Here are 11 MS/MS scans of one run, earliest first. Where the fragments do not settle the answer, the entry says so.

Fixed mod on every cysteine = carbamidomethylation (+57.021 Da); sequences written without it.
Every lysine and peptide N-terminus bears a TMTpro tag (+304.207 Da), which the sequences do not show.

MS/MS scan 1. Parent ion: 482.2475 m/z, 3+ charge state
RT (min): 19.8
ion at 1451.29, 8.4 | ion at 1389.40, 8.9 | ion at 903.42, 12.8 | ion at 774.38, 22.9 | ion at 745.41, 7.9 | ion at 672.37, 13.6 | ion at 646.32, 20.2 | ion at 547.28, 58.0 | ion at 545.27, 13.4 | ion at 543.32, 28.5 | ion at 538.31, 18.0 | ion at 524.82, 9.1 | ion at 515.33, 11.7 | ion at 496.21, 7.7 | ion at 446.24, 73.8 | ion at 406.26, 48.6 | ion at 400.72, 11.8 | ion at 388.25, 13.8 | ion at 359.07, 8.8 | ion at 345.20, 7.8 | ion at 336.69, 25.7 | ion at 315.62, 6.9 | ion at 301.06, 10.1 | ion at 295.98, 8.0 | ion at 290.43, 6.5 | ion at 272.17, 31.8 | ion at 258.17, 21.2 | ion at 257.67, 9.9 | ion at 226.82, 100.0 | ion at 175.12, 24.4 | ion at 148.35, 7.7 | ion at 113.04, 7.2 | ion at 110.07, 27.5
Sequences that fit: unidentified

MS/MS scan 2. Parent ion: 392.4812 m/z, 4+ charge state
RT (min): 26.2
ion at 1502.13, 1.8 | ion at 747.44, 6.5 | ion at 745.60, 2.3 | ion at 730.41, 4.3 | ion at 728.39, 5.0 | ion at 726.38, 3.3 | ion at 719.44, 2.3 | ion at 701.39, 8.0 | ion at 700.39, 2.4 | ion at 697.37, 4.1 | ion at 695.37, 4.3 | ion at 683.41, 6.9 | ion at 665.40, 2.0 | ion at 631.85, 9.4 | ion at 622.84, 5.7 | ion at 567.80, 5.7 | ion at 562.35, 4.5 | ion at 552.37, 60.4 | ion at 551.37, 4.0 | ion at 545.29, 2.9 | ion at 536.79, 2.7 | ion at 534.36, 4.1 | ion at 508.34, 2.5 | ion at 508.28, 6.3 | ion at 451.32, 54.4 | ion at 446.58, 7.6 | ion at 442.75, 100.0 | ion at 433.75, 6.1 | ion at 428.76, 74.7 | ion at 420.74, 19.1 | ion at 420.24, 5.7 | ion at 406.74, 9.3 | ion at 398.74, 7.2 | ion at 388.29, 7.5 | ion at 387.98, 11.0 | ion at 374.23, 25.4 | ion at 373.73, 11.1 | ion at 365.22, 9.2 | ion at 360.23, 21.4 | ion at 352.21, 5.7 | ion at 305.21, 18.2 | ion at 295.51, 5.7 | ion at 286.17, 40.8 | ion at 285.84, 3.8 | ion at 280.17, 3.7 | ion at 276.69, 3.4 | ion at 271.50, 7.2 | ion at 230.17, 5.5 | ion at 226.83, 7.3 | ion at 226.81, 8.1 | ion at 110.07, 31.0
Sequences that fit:
  RQGTHMTK	0.80
Fragment matches: 451.32 is y1; 552.37 is y2; 276.69 is y2++; 683.41 is y3; 747.44 is b4; 374.23 is b4++; 442.75 is b5++; 295.51 is b5+++; 508.28 is b6++; 534.36 is y2-H2O; 665.40 is y3-H2O; 545.29 is y7-NH3++; 730.41 is b4-NH3; 365.22 is b4-H2O++; 433.75 is b5-H2O++; 719.44 is a4; 387.98 is precursor-H2O++++; 110.07 is immonium H; 305.21 is cleaved tag

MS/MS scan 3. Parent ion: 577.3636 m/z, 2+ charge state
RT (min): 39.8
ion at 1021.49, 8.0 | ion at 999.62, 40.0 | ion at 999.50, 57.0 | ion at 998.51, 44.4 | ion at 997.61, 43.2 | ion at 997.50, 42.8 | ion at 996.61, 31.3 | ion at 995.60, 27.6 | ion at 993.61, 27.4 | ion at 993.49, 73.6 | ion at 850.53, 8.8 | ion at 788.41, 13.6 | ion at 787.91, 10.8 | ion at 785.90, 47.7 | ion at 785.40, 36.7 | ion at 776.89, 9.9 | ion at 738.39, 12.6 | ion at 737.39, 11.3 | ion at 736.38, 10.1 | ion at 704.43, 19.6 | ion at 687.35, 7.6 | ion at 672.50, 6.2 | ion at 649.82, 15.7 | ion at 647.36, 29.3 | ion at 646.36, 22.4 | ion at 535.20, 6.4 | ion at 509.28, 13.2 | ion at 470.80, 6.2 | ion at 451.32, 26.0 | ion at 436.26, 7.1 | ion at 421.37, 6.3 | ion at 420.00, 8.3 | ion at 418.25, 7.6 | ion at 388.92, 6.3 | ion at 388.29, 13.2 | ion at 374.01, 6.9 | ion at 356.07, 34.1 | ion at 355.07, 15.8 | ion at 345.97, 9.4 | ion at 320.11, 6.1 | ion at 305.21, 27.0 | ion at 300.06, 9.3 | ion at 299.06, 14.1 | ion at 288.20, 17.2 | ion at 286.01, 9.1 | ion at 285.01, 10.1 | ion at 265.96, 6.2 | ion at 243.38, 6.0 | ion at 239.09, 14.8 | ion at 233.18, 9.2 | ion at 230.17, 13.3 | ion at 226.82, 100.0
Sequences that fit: no confident match

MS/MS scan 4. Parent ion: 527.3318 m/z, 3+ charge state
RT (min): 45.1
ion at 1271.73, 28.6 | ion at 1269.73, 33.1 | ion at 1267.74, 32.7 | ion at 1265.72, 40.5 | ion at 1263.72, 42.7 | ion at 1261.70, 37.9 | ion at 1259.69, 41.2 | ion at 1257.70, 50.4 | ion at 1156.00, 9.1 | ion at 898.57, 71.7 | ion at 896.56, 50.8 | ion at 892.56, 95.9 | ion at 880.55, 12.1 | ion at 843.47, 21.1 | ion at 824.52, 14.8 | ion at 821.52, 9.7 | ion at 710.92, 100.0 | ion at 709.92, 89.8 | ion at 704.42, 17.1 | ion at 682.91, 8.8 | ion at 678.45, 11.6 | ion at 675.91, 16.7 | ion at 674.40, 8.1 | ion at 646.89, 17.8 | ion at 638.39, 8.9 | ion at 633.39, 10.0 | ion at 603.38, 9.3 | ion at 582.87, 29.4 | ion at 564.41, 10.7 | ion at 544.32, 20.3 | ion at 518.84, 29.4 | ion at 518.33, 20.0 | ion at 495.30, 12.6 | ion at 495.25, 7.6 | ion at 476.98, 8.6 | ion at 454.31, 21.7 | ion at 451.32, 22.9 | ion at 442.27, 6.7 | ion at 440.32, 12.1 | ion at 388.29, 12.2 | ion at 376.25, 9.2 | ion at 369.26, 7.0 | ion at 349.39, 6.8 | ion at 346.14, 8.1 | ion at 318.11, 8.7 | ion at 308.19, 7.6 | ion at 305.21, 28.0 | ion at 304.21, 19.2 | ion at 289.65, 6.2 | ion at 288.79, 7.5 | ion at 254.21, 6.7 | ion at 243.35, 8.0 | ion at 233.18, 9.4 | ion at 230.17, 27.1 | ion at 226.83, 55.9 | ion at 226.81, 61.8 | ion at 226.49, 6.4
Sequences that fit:
  KGIEQQLR	0.60
Fragment matches: 544.32 is y4; 843.47 is y7; 369.26 is b1++; 454.31 is b3++; 518.84 is b4++; 582.87 is b5++; 646.89 is b6++; 638.39 is b6-NH3++; 305.21 is cleaved tag

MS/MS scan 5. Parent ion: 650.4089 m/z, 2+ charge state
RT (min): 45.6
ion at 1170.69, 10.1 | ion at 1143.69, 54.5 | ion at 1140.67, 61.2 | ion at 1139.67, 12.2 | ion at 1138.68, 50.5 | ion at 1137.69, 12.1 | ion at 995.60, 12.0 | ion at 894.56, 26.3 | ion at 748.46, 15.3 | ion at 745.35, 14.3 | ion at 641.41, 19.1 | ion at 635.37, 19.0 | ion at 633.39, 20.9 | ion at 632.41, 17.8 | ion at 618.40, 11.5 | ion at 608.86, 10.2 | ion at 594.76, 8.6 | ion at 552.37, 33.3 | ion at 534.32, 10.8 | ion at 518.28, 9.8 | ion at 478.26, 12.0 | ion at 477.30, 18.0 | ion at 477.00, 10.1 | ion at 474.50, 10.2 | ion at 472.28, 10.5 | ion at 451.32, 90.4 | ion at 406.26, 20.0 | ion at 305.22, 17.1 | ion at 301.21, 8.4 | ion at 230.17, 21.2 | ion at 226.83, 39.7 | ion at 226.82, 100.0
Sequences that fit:
  TAGTLTK	0.90
PTMs: only the fixed ones; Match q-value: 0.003; From protein: Lipoprotein (Bd2690, Q6MJS8); Organism: Bdellovibrio bacteriovorus
Fragment matches: 451.32 is y1; 552.37 is y2; 894.56 is y6; 406.26 is b1; 477.30 is b2; 534.32 is b3; 635.37 is b4; 748.46 is b5; 641.41 is precursor-H2O++; 305.22 is cleaved tag

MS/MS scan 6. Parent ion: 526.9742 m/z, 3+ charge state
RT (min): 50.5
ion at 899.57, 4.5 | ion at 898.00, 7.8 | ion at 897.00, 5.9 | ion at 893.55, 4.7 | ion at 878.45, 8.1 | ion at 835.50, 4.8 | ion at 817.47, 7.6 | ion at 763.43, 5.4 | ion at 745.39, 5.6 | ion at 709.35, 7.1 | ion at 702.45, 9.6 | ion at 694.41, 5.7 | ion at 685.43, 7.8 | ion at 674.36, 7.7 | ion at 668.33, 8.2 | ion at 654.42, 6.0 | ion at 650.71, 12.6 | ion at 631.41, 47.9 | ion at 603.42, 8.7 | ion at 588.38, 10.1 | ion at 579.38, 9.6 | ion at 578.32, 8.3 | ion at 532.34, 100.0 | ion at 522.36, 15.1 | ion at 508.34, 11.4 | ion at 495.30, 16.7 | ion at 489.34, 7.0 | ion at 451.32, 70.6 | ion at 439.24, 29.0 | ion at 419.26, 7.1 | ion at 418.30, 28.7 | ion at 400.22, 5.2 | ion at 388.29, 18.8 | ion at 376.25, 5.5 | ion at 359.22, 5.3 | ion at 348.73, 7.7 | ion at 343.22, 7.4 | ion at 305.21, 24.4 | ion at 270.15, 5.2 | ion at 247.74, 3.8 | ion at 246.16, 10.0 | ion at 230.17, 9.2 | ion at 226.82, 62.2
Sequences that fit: unidentified

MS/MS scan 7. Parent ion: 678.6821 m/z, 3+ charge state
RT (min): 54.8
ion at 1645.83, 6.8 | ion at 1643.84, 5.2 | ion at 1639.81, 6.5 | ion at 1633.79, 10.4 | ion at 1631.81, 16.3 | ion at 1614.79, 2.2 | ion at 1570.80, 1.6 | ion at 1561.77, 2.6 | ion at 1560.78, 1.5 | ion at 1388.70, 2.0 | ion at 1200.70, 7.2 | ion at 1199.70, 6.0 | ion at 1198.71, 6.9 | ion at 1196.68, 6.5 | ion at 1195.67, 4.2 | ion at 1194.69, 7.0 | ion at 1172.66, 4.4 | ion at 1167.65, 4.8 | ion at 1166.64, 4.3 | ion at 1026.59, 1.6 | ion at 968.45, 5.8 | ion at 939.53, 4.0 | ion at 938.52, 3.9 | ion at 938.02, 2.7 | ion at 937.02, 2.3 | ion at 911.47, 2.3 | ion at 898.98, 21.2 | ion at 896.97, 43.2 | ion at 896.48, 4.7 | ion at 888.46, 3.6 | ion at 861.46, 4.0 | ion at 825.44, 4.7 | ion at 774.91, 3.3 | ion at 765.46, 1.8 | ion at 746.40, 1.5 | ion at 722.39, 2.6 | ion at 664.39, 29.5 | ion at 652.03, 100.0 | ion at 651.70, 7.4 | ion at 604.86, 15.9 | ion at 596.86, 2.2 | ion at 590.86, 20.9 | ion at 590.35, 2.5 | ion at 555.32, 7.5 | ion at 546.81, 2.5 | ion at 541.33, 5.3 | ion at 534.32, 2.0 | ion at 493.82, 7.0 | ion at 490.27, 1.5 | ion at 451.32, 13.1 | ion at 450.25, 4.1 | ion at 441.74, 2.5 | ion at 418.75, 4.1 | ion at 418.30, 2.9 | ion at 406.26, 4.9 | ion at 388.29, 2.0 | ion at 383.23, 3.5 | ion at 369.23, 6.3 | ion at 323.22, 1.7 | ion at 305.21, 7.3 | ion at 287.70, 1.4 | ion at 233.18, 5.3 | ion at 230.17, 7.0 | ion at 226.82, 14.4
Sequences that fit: none found

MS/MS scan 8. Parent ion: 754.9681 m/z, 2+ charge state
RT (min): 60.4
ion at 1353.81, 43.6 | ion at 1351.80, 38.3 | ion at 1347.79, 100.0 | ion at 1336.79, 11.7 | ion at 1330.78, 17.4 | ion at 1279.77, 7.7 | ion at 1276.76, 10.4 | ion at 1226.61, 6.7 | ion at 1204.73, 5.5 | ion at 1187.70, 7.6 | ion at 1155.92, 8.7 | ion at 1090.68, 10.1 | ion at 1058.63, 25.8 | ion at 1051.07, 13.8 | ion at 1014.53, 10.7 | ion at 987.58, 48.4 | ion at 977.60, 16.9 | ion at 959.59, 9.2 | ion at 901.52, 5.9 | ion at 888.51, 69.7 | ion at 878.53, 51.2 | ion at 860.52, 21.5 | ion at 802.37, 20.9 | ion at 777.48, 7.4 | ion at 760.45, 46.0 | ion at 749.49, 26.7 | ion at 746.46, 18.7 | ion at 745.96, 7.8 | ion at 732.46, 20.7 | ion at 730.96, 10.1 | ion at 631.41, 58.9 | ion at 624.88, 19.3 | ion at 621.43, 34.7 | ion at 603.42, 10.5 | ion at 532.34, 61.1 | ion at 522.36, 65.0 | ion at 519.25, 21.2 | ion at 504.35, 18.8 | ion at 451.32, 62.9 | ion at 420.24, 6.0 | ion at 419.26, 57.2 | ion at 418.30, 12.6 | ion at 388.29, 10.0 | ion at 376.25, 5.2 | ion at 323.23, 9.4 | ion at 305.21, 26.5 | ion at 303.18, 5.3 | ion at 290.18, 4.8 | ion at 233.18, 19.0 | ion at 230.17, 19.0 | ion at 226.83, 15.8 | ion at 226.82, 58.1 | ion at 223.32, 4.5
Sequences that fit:
  LNVELNAK	0.50
Fragment matches: 451.32 is y1; 522.36 is y2; 749.49 is y4; 878.53 is y5; 977.60 is y6; 418.30 is b1; 532.34 is b2; 631.41 is b3; 760.45 is b4; 987.58 is b6; 1058.63 is b7; 732.46 is y4-NH3; 860.52 is y5-H2O; 959.59 is y6-H2O; 504.35 is a2; 603.42 is a3; 745.96 is precursor-H2O++; 746.46 is precursor-NH3++; 305.21 is cleaved tag

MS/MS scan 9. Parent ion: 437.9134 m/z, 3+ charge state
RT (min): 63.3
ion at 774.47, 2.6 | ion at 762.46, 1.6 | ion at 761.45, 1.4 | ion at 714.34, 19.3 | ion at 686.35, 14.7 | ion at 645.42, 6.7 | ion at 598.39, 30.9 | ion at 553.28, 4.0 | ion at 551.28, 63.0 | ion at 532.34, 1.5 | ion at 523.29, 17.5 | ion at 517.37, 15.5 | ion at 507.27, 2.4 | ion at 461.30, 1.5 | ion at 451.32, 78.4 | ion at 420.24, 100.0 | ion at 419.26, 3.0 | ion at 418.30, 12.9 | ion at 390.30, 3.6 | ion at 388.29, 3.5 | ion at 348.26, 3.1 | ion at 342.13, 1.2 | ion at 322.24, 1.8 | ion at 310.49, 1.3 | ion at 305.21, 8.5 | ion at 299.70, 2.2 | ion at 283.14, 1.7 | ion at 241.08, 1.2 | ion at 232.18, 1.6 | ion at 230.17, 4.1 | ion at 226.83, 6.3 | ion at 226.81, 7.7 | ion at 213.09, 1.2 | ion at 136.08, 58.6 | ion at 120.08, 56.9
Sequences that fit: none found

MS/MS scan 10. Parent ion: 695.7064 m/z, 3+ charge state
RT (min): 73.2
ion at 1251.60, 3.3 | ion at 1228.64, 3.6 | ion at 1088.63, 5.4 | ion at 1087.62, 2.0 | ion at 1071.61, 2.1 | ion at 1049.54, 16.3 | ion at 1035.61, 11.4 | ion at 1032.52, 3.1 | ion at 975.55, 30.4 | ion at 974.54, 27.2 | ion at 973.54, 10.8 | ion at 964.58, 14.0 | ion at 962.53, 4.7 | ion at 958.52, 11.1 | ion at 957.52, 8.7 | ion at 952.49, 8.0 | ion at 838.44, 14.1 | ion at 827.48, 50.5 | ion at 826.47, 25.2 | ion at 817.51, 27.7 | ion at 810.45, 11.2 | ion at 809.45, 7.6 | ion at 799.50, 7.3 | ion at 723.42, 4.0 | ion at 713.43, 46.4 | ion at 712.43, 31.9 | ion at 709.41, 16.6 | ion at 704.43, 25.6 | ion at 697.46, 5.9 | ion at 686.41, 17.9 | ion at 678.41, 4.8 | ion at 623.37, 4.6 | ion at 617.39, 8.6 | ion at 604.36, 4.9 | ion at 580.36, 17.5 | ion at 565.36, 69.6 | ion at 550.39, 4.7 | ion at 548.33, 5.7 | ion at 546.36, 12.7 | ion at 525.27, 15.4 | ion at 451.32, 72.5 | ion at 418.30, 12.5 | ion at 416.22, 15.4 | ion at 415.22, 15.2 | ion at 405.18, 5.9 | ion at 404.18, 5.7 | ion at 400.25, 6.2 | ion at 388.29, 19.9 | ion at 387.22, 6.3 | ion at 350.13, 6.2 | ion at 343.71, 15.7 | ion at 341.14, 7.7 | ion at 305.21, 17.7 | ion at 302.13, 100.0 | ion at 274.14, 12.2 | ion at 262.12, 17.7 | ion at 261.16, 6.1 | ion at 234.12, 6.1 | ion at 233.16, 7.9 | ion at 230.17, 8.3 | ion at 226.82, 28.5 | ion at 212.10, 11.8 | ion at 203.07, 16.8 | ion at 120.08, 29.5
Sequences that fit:
  DLAMQVCEHFVK	0.50
Fragment matches: 451.32 is y1; 550.39 is y2; 697.46 is y3; 604.36 is b3; 962.53 is b6; 1251.60 is b8; 120.08 is immonium F; 305.21 is cleaved tag

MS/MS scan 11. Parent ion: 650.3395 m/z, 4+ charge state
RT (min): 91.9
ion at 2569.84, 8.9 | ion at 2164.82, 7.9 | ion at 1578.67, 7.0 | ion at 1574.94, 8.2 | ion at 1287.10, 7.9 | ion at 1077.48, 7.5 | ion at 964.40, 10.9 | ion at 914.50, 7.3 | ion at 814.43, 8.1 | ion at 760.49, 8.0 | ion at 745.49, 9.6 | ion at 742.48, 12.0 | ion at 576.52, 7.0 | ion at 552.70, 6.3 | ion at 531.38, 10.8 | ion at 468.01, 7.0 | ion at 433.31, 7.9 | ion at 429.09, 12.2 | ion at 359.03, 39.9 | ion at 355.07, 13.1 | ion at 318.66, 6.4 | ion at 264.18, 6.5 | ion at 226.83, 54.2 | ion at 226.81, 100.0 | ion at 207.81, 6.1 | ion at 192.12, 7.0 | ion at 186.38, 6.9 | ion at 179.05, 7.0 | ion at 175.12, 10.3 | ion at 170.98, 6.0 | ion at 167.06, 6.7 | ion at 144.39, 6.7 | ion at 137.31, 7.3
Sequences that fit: no reliable match

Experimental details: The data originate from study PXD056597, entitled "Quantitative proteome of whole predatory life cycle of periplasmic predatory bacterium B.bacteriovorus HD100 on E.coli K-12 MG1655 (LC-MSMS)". Biological source: Bdellovibrio bacteriovorus HD100. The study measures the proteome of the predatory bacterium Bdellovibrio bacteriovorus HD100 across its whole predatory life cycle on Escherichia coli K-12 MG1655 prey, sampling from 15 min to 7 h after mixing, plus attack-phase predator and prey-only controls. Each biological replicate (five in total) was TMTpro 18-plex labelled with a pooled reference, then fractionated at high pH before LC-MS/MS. Sample details: strain: HD100 and K-12 MG1655; material: cell pellet; genotype: wild type; medium: Ca/HEPES buffer. The protease used was trypsin. Mass spectrometer: Orbitrap Fusion Lumos.